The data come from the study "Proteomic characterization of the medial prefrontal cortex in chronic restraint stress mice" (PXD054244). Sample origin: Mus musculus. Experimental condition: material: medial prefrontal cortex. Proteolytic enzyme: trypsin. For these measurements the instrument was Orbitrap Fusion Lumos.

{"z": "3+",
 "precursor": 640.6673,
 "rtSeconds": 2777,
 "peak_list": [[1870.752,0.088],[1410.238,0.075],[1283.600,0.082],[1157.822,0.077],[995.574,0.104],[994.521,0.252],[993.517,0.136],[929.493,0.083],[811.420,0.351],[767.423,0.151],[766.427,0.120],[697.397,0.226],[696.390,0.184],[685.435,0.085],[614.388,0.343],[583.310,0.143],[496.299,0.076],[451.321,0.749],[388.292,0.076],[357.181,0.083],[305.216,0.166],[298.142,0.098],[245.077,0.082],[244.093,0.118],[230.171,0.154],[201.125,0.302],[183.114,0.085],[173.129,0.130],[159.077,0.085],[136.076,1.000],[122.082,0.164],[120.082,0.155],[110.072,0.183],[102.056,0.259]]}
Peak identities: 451.321 (y(1) +K[TMTpro]) | 766.427 (y(4) +EEG) | 696.390 (b(3) +[TMTpro]-YEV) | 811.420 (b(4) +D) | 1283.600 (b(8)) | 245.077 (internal DE) | 102.056 (immonium E) | 136.076 (immonium Y) | 305.216 (cleaved tag)
ID: [TMTpro]-YEVDDIDEEGK[TMTpro] [firm]
Mods: a TMTpro tag on the N-terminus and a TMTpro tag on K11
Formula: C71[13C]14H132N14[15N]4O31
Theoretical neutral mass: 1918.9657 Da
Precursor mass error: +7.5 ppm
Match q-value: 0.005
Source protein: SAGA-associated factor 29 (Sgf29, Q9DA08)
Position in protein: 190-200